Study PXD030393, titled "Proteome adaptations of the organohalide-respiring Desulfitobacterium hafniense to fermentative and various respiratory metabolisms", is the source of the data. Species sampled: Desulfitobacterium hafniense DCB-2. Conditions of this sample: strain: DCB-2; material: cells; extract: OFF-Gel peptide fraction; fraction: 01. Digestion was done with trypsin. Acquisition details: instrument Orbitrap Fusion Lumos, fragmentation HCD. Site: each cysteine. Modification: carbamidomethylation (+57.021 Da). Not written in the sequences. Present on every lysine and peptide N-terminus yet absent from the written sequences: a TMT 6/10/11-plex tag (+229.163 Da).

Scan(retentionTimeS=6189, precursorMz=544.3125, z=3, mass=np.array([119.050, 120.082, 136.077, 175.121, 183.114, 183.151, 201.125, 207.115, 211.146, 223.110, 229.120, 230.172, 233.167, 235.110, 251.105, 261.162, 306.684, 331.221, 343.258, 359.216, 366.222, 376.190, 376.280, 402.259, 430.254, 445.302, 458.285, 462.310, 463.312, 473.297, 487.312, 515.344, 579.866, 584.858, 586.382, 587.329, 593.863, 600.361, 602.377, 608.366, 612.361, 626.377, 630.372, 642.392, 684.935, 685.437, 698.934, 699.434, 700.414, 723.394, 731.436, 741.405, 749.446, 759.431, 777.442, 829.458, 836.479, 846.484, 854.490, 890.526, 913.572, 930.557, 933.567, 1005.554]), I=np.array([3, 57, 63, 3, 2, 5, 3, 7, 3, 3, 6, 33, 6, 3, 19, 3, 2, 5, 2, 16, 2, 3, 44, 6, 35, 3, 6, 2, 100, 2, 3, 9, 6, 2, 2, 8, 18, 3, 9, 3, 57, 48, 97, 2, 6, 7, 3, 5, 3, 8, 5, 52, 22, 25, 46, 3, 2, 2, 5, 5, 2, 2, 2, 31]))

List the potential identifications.
EALSFLDYSK, probability 0.99

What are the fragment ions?
120.082: Imm-F, 136.077: Imm-Y, 183.114: LS-18 internal, 201.125: LS internal, 207.115: SF-28 internal, 223.110: YS-28 internal, 229.120: LD internal, 230.172: intact tag, 233.167: FL-28 internal, 235.110: SF internal, 251.105: YS internal, 261.162: FL internal, 331.221: a1, 359.216: b1, 376.190: FLD internal, 376.280: y1, 402.259: a2, 430.254: b2, 445.302: y2-18, 463.312: y2, 515.344: a3, 602.377: a4, 608.366: y3-18, 612.361: b4-18, 626.377: y3, 630.372: b4, 723.394: y4-18, 741.405: y4, 749.446: a5, 759.431: b5-18, 777.442: b5, 836.479: y5-18, 854.490: y5, 890.526: b6, 1005.554: b7

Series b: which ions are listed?
b1, b2, b4, b5, b6 and b7.